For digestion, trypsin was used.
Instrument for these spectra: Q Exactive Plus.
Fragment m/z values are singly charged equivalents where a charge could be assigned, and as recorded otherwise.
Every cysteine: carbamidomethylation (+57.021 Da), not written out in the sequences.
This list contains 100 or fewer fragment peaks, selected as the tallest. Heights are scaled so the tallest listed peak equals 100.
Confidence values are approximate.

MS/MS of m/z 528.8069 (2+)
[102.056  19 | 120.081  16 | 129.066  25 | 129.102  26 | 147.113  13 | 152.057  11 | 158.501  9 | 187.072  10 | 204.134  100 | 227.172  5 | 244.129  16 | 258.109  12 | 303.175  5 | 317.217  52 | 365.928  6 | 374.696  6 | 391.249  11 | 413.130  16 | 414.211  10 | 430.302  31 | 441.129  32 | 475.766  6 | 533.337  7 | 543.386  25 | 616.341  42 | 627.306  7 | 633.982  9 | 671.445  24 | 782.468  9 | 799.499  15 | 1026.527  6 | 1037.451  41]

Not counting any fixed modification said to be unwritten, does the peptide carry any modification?
Nope.

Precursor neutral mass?
Subtract 1.00728 from the m/z and multiply the result by 2: 1055.599 Da.

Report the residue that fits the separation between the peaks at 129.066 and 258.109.
The peaks are 129.043 apart, matching glutamate (E) with residue mass 129.043.

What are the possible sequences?
1. AGEQQIIIGK - 99%

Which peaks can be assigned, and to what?
204.134 [y_2] | 317.217 [y_3] | 430.302 [y_4] | 129.102 [y_1-H2O] | 129.066 [b_2] | 543.386 [y_5] | 671.445 [y_6] | 102.056 [imm E] | 799.499 [y_7] | 147.113 [y_1] | 258.109 [b_3] | 187.072 [internal GE] | 627.306 [b_6]

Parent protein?
Lipoprotein-releasing system transmembrane protein LolE (lolE, P75958), residues 143 to 152.

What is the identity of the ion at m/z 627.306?
m/z 627.306 is b_6: the first 6 residues (AGEQQI), charge 1+.

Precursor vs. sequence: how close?
Since the calculated m/z is 528.8060, the error works out to +1.6 ppm.

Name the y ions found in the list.
y1, y2, y3, y4, y5, y6 and y7.